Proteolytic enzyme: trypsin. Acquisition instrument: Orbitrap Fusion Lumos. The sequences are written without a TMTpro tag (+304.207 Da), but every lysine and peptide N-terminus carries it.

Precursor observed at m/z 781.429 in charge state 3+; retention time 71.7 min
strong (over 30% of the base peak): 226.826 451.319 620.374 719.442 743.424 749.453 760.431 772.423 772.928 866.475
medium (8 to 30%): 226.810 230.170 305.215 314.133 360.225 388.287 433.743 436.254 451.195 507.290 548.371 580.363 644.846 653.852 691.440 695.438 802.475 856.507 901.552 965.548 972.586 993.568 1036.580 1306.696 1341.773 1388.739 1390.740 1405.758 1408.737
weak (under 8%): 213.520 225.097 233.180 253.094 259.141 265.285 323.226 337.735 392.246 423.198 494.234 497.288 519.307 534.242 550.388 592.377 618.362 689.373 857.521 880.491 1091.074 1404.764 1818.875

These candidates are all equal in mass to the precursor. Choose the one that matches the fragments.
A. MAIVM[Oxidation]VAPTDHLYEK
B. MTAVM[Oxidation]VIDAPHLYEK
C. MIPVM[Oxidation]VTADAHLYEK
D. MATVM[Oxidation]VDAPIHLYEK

Selected: A, MAIVM[Oxidation]VAPTDHLYEK.

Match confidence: 0.99
Ions assigned: 305.22 intact tag | 314.13 internal PTD | 436.25 b1 | 451.20 internal PTDH | 451.32 y1 | 497.29 y5^2 | 507.29 b2 | 580.36 y2 | 592.38 a3 | 620.37 b3 | 644.85 y8-H2O^2 | 653.85 y8^2 | 689.37 y9^2 | 719.44 b4 | 743.42 y3 | 802.48 b5-CH4SO | 856.51 y4 | 866.48 b5 | 901.55 b6-CH4SO | 965.55 b6 | 972.59 b7-CH4SO | 993.57 y5 | 1036.58 b7 | 1306.70 y8